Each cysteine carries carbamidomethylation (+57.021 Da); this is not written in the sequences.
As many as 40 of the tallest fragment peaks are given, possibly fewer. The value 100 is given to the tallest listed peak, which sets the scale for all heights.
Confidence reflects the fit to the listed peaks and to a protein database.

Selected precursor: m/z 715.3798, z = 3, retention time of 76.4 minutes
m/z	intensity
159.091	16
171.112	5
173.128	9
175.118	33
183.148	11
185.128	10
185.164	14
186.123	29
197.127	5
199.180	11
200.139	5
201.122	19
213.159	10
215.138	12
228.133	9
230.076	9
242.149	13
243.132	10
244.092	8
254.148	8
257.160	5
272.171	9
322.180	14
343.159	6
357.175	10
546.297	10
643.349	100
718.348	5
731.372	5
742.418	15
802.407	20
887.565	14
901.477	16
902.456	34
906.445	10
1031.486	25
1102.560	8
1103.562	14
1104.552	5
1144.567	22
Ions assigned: 175.118 -> y1, 546.297 -> y5, 643.349 -> y6, 322.180 -> y6(2+), 742.418 -> y7, 902.456 -> y8, 1031.486 -> y9, 1144.567 -> y10, 242.149 -> b2, 357.175 -> b3, 731.372 -> b7, 802.407 -> b8, 901.477 -> b9, 171.112 -> internal AV, 185.164 -> internal VL-28, 197.127 -> internal VP, 213.159 -> internal VL, 215.138 -> internal LE-28, 228.133 -> internal AGV, 243.132 -> internal LE, 244.092 -> internal QD, 343.159 -> internal DAGV
Proposed sequence: LQDAGVFAVVLECVPSNVAR (high, 99%)
Elemental formula: C94H154N26O29S | Share of listed intensity explained: 67% | Source protein: 3-methyl-2-oxobutanoate hydroxymethyltransferase (PTTT1_LOCUS5732, A0A8J9X0W0) | Protein positions: 57-76 | Organism: Phaeodactylum tricornutum | Residues whose order the peaks leave open: L1-Q2, A4-F7, S16-A19

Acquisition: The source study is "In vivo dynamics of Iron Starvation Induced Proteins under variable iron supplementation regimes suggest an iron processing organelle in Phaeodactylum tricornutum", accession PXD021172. Origin (species): Phaeodactylum tricornutum. The sample: material: cells. Cleavage enzyme: trypsin. Instrument for these spectra: Q Exactive Plus.